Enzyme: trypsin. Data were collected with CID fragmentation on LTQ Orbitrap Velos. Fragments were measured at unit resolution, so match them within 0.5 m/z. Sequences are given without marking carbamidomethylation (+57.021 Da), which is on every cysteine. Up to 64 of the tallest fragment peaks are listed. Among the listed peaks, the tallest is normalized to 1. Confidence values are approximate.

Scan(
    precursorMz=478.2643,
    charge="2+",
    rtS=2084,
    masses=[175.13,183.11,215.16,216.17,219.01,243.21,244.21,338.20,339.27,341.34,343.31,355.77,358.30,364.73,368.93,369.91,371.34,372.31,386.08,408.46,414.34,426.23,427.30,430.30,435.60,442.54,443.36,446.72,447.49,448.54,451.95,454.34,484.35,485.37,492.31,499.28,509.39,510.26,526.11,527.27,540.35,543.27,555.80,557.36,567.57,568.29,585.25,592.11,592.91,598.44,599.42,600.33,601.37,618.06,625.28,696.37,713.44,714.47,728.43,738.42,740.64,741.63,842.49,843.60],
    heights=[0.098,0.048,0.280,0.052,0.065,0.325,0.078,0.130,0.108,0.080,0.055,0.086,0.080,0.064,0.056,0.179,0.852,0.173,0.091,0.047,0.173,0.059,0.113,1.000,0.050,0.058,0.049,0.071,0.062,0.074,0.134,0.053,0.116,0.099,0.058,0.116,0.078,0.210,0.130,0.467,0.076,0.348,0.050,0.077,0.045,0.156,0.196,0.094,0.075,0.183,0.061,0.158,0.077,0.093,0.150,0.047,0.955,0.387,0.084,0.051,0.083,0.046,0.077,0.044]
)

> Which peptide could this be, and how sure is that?
LEDNLPVR
Posterior probability: 99%

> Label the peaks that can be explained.
713.44 → y6
371.34 → y3
714.47 → y6 M+1
243.21 → b2
215.16 → a2
585.25 → b5
598.44 → y5
372.31 → y3 M+1
568.29 → b5-NH3
484.35 → y4
175.13 → y1
358.30 → b3
842.49 → y7
557.36 → a5
599.42 → y5 M+1
454.34 → b4-H2O
696.37 → y6-NH3
843.60 → y7 M+1

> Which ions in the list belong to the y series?
y1, y3, y4, y5, y6 and y7.

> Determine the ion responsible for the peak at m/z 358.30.
m/z 358.30 is identified as b3, representing the first 3 residues (LED), charge 1+.